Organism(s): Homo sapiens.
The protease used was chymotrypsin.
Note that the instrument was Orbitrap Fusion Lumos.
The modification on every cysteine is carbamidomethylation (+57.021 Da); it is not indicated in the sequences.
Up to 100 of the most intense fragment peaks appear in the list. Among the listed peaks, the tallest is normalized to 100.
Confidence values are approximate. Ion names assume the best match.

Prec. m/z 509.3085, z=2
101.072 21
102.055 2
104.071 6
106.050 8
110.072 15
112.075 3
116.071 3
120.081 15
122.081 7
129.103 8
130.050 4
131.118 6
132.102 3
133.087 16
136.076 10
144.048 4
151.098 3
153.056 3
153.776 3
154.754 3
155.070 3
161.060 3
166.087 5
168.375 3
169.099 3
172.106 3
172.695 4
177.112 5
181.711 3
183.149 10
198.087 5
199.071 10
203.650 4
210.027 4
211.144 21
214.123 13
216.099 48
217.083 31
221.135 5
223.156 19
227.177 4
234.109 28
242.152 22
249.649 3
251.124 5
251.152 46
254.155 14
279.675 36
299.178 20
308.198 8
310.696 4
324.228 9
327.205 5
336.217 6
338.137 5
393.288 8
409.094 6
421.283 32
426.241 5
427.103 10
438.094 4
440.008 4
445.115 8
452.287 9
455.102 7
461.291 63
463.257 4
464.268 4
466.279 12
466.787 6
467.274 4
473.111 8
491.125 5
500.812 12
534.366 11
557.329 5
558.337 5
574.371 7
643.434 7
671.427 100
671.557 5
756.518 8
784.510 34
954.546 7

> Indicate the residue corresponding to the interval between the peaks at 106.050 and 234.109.
That is a gap of 128.059, so it matches glutamine (Q) (residue mass 128.059).

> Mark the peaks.
106.05	y1
234.11	y2
557.33	y5
251.15	b2
461.29	b4
558.34	b5
279.68	b5 2+
671.43	b6
336.22	b6 2+
784.51	b7
216.10	y2-H2O
217.08	y2-NH3
223.16	a2
643.43	a6
756.52	a7
183.15	int LP-CO
211.14	int LP
227.18	int LL
242.15	int LQ
308.20	int PLP
324.23	int LPL
421.28	int LPLP
452.29	int PLLQ
534.37	int PLPLL
101.07	imm Q
110.07	imm H

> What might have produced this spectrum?
HLPLPLLQS (confidence 99%)